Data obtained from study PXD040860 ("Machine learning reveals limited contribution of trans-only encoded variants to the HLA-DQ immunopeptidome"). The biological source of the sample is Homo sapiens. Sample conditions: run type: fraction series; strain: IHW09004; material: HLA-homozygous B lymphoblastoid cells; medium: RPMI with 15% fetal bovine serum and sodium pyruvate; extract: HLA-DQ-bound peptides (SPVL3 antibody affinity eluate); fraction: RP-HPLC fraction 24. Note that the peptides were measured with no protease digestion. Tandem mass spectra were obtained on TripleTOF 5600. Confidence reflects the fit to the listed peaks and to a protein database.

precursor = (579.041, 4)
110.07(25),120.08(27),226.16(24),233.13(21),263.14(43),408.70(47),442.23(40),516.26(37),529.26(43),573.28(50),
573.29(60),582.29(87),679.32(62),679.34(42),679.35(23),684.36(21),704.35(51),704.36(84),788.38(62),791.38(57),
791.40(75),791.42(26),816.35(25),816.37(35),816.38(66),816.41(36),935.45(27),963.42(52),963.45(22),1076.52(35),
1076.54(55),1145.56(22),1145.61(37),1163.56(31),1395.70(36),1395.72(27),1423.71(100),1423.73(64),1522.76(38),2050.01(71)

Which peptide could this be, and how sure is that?
MRVEYHFLSPYVSPKESPF - very strong, 99%

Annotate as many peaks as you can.
- y2, 263.14
- y6, 704.36
- y7, 791.40
- b4, 516.26
- b5, 679.32
- b6, 816.38
- b6^2, 408.70
- b7, 963.45
- b8, 1076.54
- b9, 1163.56
- b9^2, 582.29
- b11, 1423.71
- b12, 1522.76
- b17^3, 684.36
- b9-H2O, 1145.56
- b9-H2O^2, 573.28
- a7, 935.45
- a11, 1395.70
- PK internal, 226.16
- SPKE internal, 442.23
- imm(H), 110.07
- imm(F), 120.08

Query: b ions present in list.
b4, b5, b6, b7, b8, b9, b11, b12 and b17.